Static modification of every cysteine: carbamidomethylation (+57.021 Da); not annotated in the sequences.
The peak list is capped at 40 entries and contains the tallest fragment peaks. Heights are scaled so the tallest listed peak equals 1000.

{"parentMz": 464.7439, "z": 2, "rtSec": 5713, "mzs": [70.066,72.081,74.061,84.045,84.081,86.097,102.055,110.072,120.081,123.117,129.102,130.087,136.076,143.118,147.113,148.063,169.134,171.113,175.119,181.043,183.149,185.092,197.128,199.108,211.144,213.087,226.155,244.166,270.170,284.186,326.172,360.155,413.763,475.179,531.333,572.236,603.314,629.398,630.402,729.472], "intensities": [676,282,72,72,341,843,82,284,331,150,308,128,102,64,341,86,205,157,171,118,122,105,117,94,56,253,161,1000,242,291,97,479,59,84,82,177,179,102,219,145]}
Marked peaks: 70.066: imm. P, 84.081: imm. K-NH3, 86.097: imm. L/I, 120.081: imm. F, 129.102: y1-H2O+, 130.087: y1-NH3+, 147.113: y1+, 183.149: a2+, 185.092: internal-PD-CO, 211.144: b2+, 213.087: internal-PD, 226.155: y2-H2O+, 244.166: y2+, 326.172: b3+, 360.155: internal-DPF, 475.179: internal-DPFD, 572.236: internal-PDPFD, 603.314: y5+
Shortlist: {"LPDPFDPK": "95%"}
PTMs: none
Theoretical neutral mass: 927.4702 Da
Matched intensity: 64%
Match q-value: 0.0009
Organism: Caenorhabditis elegans
Observed mass: 927.473 Da
Order not shown by the fragments: L1-P2, P4-D6

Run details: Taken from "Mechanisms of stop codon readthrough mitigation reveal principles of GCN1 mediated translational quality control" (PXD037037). The study's record names Caenorhabditis elegans and Homo sapiens. The proteins were cleaved with trypsin. Mass spectrometer Q Exactive HF, fragmentation HCD.